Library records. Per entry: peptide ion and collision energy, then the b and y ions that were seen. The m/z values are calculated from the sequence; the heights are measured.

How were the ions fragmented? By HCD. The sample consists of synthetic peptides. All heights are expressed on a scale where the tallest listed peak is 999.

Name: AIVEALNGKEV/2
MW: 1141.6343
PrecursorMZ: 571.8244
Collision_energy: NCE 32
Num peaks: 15
118.0863 118 y1
185.1284 999 b2
247.1288 27 y2
284.1969 233 b3
375.2238 114 y3
413.2395 184 b4
432.2453 220 y4
479.7638 28 y9²⁺
484.2766 156 b5
546.2882 338 y5
659.3723 260 y6
730.4094 477 y7
859.4520 483 y8
958.5204 503 y9
1025.5626 69 b10

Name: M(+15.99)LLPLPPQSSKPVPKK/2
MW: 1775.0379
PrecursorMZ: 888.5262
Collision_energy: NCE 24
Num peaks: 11
147.1128 78 y1
261.1267 439 b2
372.2605 148 y3
374.2108 999 b3
471.2636 147 b4
584.3477 278 b5
596.8561 281 y11²⁺
701.9245 598 y13²⁺
758.4665 168 y14²⁺
1192.7048 944 y11
1402.8417 990 y13

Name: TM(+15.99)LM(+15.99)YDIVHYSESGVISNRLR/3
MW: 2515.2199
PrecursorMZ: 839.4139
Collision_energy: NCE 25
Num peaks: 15
175.1190 55 y1
249.0903 312 b2
362.1744 185 b3
501.2962 74 y9²⁺
509.2098 85 b4
609.3335 62 y11²⁺
690.8651 82 y12²⁺
759.3946 217 y13²⁺
808.9288 275 y14²⁺
865.4708 217 y15²⁺
922.9843 339 y16²⁺
1004.5160 751 y17²⁺
1078.0337 492 y18²⁺
1134.5757 999 y19²⁺
1136.5115 48 b9

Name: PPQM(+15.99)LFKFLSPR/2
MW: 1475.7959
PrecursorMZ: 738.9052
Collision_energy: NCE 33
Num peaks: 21
175.1190 287 y1
195.1128 62 b2
272.1717 163 y2
323.1714 173 b3
359.2037 185 y3
470.2068 92 b4
472.2878 132 y4
504.3055 44 y8²⁺
577.8232 54 y9²⁺
583.2908 66 b5
619.3562 338 y5
641.8525 98 y10²⁺
690.3788 999 y11²⁺
747.4512 241 y6
894.5196 374 y7
1007.6036 286 y8
1118.6067 58 b9
1154.6390 121 y9
1205.6387 52 b10
1282.6976 81 y10
1302.6915 38 b11

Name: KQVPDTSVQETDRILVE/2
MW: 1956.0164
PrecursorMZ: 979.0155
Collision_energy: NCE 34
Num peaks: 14
148.0604 71 y1
257.1608 439 b2
356.2292 999 b3
568.3090 68 b5
629.3981 418 y5
801.4045 63 y14²⁺
845.4727 165 y7
974.5153 80 y8
1102.5739 266 y9
1201.6423 121 y10
1288.6743 162 y11
1389.7220 292 y12
1504.7489 68 y13
1601.8018 289 y14

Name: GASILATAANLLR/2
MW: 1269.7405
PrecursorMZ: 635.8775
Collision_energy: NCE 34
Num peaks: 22
129.0659 37 b2
175.1190 97 y1
216.0979 267 b3
288.2030 49 y2
329.1819 208 b4
379.7296 7 y7²⁺
401.2871 25 y3
442.2660 42 b5
471.7902 3 y9²⁺
513.3031 20 b6
515.3300 93 y4
586.3671 251 y5
614.3508 7 b7
657.4042 284 y6
685.3879 4 b8
756.4250 2 b9
758.4519 631 y7
829.4890 999 y8
942.5731 659 y9
983.5520 5 b11
1055.6571 30 y10
1142.6892 14 y11

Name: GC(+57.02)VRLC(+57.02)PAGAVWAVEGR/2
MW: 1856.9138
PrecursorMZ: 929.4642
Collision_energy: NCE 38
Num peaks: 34
175.1190 338 y1
218.0594 580 b2
232.1404 790 y2
317.1278 113 b3
361.1830 157 y3
457.7204 28 b8²⁺
460.2514 112 y4
473.2289 294 b4
486.2311 128 b9²⁺
521.7497 260 b10²⁺
531.2885 177 y5
571.2839 83 b11²⁺
586.3130 68 b5
664.3235 135 b12²⁺
699.8421 76 b13²⁺
717.3679 203 y6
746.3436 158 b6
771.4039 35 y14²⁺
816.4363 105 y7
820.9381 90 y15²⁺
887.4734 104 y8
914.4335 70 b8
944.4948 187 y9
971.4550 77 b9
1015.5320 145 y10
1042.4921 336 b10
1112.5847 999 y11
1141.5605 460 b11
1272.6154 421 y12
1327.6398 79 b12
1385.6995 300 y13
1398.6769 136 b13
1626.7880 71 b15
1683.8094 29 b16